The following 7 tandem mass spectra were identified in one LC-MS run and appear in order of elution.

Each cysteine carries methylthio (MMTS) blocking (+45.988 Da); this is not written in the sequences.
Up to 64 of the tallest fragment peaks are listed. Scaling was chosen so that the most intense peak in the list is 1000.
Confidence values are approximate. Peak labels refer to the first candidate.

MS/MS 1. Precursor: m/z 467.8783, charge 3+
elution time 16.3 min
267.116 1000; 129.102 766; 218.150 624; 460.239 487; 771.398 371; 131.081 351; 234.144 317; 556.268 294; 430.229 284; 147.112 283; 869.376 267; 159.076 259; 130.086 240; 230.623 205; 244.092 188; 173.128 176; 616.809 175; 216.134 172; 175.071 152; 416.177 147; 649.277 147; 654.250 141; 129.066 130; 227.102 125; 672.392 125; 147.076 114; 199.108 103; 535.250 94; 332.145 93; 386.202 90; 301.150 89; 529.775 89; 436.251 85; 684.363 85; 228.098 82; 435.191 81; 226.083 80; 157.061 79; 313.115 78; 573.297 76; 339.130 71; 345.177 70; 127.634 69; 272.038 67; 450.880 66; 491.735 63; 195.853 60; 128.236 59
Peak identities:
y1 +K 147.112
y2 +A 218.150
y4 +PD 430.229
y6 +GS(+79.97) 654.250
y8 +SK 869.376
y8^2 435.191
y9^2 +I 491.735
y10^2 +S 535.250
b2 +AS 159.076
y1-H2O 129.102
y1-NH3 130.086
y6-H3PO4 556.268
y7-H3PO4 684.363
y8-H3PO4 771.398
y8-H3PO4^2 386.202
y11-H3PO4^2 529.775
y12-H3PO4^2 573.297
y13-H3PO4^2 616.809
b3-H2O 228.098
a2 131.081
internal SS-CO 147.076
internal SS-H2O 157.061
internal SS 175.071
internal SK 216.134
Proposed sequence: ASSSSISKGS(+79.97)PDAK
ID confidence: very likely, 95%
Chemical formula: C53H93N16O26P; Observed mass: 1400.613 Da

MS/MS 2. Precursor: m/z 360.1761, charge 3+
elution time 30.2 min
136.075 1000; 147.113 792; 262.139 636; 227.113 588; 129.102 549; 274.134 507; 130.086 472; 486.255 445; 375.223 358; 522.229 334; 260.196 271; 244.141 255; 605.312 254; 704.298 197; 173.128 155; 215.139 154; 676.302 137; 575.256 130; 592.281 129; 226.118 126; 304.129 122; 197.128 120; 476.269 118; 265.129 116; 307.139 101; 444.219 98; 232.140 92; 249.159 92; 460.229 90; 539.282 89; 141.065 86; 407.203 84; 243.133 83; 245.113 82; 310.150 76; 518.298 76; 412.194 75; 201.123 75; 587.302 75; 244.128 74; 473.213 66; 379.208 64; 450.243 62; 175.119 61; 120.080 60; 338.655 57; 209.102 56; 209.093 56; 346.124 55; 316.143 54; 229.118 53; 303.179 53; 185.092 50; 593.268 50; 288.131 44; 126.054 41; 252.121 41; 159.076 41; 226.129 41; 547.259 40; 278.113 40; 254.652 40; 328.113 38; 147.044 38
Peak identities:
y1 +K 147.113
y2 +D 262.139
y3 +L 375.223
y4 +E(-18.01) 486.255
b2 +SR 244.141
b3 +Y 407.203
b4 +D 522.229
b5 +A 593.268
b6 +E(-18.01) 704.298
y1-H2O 129.102
y1-NH3 130.086
y2-H2O 244.128
y2-NH3 245.113
y5-H2O 539.282
b2-H2O 226.129
b2-NH3 227.113
b5-H2O 575.256
b5-H2O^2 288.131
a3 379.208
a6 676.302
internal LD-CO 201.123
internal LD 229.118
imm(Y) 136.075
Proposed sequence: SRYDAE(-18.01)LDK
ID confidence: very likely, 85%
Chemical formula: C46H71N13O17; Protein's organism: Marchantia polymorpha; Observed mass: 1077.506 Da

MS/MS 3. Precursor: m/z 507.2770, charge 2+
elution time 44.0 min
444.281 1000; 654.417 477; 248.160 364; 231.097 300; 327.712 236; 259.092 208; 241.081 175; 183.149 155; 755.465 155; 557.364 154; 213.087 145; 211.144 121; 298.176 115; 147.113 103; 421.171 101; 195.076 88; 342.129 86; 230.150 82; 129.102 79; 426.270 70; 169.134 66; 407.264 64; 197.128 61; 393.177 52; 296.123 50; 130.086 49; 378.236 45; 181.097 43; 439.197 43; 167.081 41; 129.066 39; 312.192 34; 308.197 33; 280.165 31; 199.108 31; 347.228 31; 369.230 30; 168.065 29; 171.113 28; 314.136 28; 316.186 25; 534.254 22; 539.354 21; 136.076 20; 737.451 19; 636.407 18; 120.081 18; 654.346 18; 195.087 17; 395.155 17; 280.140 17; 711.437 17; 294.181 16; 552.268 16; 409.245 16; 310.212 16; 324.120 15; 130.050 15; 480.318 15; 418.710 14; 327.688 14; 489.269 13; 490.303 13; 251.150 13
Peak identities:
y1 +K 147.113
y2 +T 248.160
y3 +V 347.228
y4 +P 444.281
y5 +L 557.364
y6 +P 654.417
y6^2 327.712
y7 +T 755.465
y7^2 378.236
b2 +EE 259.092
y1-H2O 129.102
y1-NH3 130.086
y2-H2O 230.150
y4-H2O 426.270
y5-H2O 539.354
y6-H2O 636.407
y7-H2O 737.451
y7-H2O^2 369.230
b2-H2O 241.081
b3-H2O 342.129
b5-H2O 552.268
a2 231.097
internal PV-CO 169.134
internal TP-CO 171.113
internal TP-H2O 181.097
internal PL-CO 183.149
internal PV 197.128
internal TP 199.108
internal PL 211.144
internal PVT-H2O 280.165
internal TPL-H2O 294.181
internal PVT 298.176
internal PLP 308.197
internal LPV 310.212
internal TPL 312.192
internal PLPV 407.264
internal TPLP 409.245
Proposed sequence: EETPLPVTK
ID confidence: near certain, 99%
Chemical formula: C45H76N10O16; Protein's organism: Marchantia polymorpha; Observed mass: 1012.539 Da

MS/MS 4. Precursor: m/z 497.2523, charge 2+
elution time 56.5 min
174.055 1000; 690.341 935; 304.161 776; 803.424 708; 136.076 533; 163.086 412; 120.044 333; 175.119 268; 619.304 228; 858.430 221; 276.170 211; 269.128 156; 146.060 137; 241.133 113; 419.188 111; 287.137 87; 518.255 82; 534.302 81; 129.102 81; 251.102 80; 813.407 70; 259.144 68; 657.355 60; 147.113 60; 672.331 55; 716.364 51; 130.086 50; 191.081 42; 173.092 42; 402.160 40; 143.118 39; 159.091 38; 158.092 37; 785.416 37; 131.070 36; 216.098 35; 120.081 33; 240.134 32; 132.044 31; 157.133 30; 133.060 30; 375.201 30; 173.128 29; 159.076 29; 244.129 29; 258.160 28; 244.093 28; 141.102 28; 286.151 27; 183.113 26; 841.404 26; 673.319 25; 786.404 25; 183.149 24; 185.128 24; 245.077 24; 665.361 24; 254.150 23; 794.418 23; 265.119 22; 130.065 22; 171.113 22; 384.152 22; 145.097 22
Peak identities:
y1 +R 175.119
y3 +DE 419.188
y4 +V 518.255
y5 +T 619.304
y7 +LA 803.424
b2 +W(+3.99)L 304.161
b3 +A 375.201
b6 +TVD 690.341
y1-NH3 158.092
y2-NH3 287.137
y3-NH3 402.160
y6-NH3 673.319
y7-H2O 785.416
y7-NH3 786.404
b2-H2O 286.151
b6-H2O 672.331
a1 163.086
a2 276.170
internal AT-CO 145.097
internal LA-CO 157.133
internal AT 173.092
internal LA 185.128
internal DE 245.077
imm(W) 159.091
Proposed sequence: W(+3.99)LATVDER
ID confidence: very likely, 90%
Chemical formula: C43H68N12O15; Protein's organism: Marchantia polymorpha; Observed mass: 992.490 Da

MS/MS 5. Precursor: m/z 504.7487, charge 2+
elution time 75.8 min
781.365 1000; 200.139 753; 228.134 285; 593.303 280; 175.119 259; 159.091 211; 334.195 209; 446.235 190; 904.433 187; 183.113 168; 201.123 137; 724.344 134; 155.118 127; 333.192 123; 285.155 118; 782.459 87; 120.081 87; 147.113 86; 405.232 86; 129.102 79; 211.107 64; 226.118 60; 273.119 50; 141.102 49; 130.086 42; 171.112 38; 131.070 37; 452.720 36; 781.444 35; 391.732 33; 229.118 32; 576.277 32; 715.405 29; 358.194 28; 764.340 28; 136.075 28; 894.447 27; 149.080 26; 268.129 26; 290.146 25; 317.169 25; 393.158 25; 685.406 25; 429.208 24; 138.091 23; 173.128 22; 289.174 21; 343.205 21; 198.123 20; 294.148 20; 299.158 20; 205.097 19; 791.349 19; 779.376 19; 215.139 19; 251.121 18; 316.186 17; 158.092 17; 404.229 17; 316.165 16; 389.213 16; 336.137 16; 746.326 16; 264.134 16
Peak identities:
y1 +R 175.119
y2 +D 290.146
y3 +V 389.213
y4 +G 446.235
y5 +F 593.303
y6 +M 724.344
y7 +G 781.365
y8 +L 894.447
b2 +NL 228.134
b3 +G 285.155
y1-NH3 158.092
y2-NH3 273.119
y4-NH3 429.208
y5-NH3 576.277
y7-NH3 764.340
b2-NH3 211.107
b3-NH3 268.129
a2 200.139
internal LG 171.112
internal FG 205.097
internal GMF 336.137
internal GMFG 393.158
imm(F) 120.081
Proposed sequence: NLGMFGVDR
ID confidence: near certain, 99%
Chemical formula: C43H69N13O13S; Observed mass: 1007.483 Da

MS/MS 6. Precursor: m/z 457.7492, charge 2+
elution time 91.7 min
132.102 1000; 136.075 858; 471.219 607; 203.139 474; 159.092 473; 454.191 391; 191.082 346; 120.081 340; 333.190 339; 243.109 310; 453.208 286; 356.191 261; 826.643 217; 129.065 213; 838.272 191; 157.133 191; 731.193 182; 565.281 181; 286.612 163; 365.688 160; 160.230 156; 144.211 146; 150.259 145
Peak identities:
y1 +L 132.102
y2 +A 203.139
b2 +QN 243.109
b3 +L 356.191
b4 +D 471.219
b4-H2O 453.208
b4-NH3 454.191
Proposed sequence: QNLDLQAL
ID confidence: near certain, 99%
Chemical formula: C39H67N11O14; Observed mass: 913.484 Da

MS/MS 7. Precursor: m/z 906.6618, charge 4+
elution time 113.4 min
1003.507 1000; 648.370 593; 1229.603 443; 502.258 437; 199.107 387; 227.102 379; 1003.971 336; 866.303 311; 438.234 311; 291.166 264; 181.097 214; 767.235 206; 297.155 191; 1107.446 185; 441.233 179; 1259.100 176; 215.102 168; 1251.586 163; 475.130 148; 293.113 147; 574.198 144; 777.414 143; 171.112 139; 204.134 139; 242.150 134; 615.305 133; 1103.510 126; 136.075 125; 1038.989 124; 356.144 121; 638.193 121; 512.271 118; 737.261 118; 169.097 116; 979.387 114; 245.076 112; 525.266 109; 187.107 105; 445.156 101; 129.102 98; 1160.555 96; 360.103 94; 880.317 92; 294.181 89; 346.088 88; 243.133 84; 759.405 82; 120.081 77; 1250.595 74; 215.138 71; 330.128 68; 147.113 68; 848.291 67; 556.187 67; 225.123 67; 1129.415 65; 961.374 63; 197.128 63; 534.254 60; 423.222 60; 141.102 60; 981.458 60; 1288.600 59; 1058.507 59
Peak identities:
y1 +K 147.113
y2 +G 204.134
y3 +S 291.166
y4 +F 438.234
y6 +PI 648.370
y7 +E 777.414
y9 +PE 1003.507
y9^2 502.258
y11 +PE 1229.603
y11^2 615.305
y19^2 1038.989
y20^2 +E 1103.510
y23^2 +PTI 1259.100
b2 +VD 215.102
b3 +D 330.128
b4 +D 445.156
b5 +E 574.198
b6 +Y 737.261
b7 +E 866.303
b8 +L 979.387
b9 +Q 1107.446
y1-H2O 129.102
y7-H2O 759.405
y23-NH3^2 1250.595
b5-H2O 556.187
b7-H2O 848.291
b8-H2O 961.374
a2 187.107
internal AP-CO 141.102
internal AP 169.097
internal PT-CO 171.112
internal PT-H2O 181.097
internal TI-H2O 197.128
internal PT 199.107
internal TI 215.138
internal EL-H2O 225.123
internal PE 227.102
internal LQ 242.150
internal EL 243.133
internal DE 245.076
internal EY 293.113
internal PAQ 297.155
internal DDD 346.088
internal EPE 356.144
internal DDE 360.103
internal PTIE 441.233
internal DDDE 475.130
internal PTIEA 512.271
internal PAQLD 525.266
internal YELQ 534.254
imm(F) 120.081
imm(Y) 136.075
Proposed sequence: VDDDEYELQPTIEAPAQLDETPEPEEPIFSGK with a sodium ion in place of a proton (+21.982 Da) (unlocalised)
ID confidence: very likely, 90%
Observed mass: 3622.618 Da

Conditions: Species: Marchantia polymorpha. For digestion, trypsin was used. Acquired on Orbitrap Exploris 480 with HCD.